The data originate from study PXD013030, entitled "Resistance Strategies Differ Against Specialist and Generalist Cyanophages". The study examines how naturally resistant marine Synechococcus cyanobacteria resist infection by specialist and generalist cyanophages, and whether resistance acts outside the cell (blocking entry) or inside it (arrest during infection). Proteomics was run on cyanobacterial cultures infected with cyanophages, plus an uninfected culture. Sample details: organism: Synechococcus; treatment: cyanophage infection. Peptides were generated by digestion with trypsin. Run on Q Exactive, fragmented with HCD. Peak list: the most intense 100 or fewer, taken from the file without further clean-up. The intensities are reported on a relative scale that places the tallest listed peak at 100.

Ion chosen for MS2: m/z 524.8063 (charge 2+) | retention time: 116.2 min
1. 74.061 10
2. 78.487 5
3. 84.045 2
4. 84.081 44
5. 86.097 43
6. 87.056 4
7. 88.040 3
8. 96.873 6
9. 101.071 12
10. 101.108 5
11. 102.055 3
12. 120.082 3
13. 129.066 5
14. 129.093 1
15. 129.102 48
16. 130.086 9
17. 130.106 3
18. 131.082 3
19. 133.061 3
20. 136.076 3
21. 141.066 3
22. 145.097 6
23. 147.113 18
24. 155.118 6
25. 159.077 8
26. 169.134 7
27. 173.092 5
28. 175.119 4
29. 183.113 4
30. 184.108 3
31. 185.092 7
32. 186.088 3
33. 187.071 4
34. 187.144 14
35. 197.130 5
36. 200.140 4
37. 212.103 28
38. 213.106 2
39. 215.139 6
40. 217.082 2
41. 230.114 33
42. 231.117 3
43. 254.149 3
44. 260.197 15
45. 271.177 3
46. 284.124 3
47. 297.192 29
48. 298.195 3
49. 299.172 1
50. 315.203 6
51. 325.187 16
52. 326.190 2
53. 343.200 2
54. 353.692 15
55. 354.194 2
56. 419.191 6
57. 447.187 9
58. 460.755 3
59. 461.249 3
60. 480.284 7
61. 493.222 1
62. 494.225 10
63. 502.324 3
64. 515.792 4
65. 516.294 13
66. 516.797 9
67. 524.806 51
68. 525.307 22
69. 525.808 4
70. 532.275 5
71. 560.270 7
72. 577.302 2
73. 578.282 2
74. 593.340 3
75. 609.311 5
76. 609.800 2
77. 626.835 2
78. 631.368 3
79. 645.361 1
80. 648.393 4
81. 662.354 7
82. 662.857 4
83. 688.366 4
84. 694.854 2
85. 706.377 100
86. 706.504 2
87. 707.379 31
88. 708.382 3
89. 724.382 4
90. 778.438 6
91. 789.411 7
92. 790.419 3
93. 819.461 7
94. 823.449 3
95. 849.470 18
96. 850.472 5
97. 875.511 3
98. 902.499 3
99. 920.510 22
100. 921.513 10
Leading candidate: KAAFEIELK
Posterior probability: 99%
Mods: none
Formula: C49H81N11O14
Bond coverage: 7 of 8
Order not fixed by the main ion series: I6-E7
Peaks accounted for:
y1+	147.113
y2+	260.197
y4+	502.324
y5+	631.368
y6+	778.438
y7+	849.470
y8+	920.510
y8++	460.755
b2+	200.140
b3+	271.177
b7+	789.411
b8+	902.499
y1-H2O+	129.102
y1-NH3+	130.086
b2-NH3+	183.113
b3-NH3+	254.149
a1+	101.108
precursor-NH3++	516.294
precursor++	524.806
internal AAFE	419.191
immonium E-H2O	84.045
immonium K-NH3	84.081
immonium L/I	86.097
immonium E	102.055
immonium F	120.082
y1-H2O+ isotope	130.106
precursor-NH3++ isotope	516.797
precursor++ isotope	525.307
precursor++ 2nd isotope	525.808
b7+ isotope	790.419
y7+ isotope	850.472
y8+ isotope	921.513
Probable co-eluting peptide: GATIPEGYLK [z=2] - b2+ 129.066, b3+ 230.114, b4+ 343.200, y4+ 480.284, y6+ 706.377, y7+ 819.461